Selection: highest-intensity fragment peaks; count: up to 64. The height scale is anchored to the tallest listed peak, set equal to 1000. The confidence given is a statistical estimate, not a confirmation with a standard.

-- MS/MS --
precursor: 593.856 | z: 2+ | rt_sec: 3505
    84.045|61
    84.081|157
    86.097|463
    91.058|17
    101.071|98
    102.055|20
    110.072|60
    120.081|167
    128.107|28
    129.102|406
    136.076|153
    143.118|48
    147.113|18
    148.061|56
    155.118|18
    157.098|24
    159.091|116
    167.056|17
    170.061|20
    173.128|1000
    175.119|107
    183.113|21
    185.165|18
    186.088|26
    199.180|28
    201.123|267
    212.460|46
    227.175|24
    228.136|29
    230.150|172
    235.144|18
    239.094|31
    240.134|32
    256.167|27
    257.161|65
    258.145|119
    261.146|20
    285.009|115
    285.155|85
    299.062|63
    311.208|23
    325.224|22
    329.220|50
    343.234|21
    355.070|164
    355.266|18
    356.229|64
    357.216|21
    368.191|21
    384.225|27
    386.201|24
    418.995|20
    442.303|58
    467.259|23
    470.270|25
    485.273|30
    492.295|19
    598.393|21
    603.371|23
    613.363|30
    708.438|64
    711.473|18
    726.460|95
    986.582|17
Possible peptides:
- TVGAGVVTKILE - 50%
- TVGAGVVTKIIE - 50%
I/L variants: identical fragment masses.
Neutral mass: 1185.697 Da
Interpreted peaks (first sequence): 84.045 is immonium E-H2O, 84.081 is immonium K-NH3, 86.097 is immonium L/I, 102.055 is immonium E, 129.102 is int(VG-CO), 148.061 is y1+, 157.098 is int(VG), 173.128 is a2+, 183.113 is b2-H2O+, 186.088 is int(GAG), 199.180 is int(IL-CO), 201.123 is b2+, 227.175 is int(IL), 228.136 is int(VGA), 230.150 is a3+, 240.134 is b3-H2O+, 256.167 is int(GVV), 258.145 is b3+, 261.146 is y2+, 285.155 is int(VGAG), 311.208 is int(VTK-H2O), 325.224 is int(TKI-H2O), 329.220 is int(VTK), 343.234 is int(TKI), 368.191 is b5-H2O+, 386.201 is b5+, 442.303 is int(VTKI), 467.259 is b6-H2O+, 485.273 is b6+, 603.371 is y5+, 986.582 is y10+

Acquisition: The material is from Hyphomicrobium sp. MC8b. Recorded for this sample: strain: MC8b; material: cells; medium: mineral minimal medium; time: exponential phase; genome: PRJEB40967. Proteolysis: trypsin. Recorded on Q Exactive HF.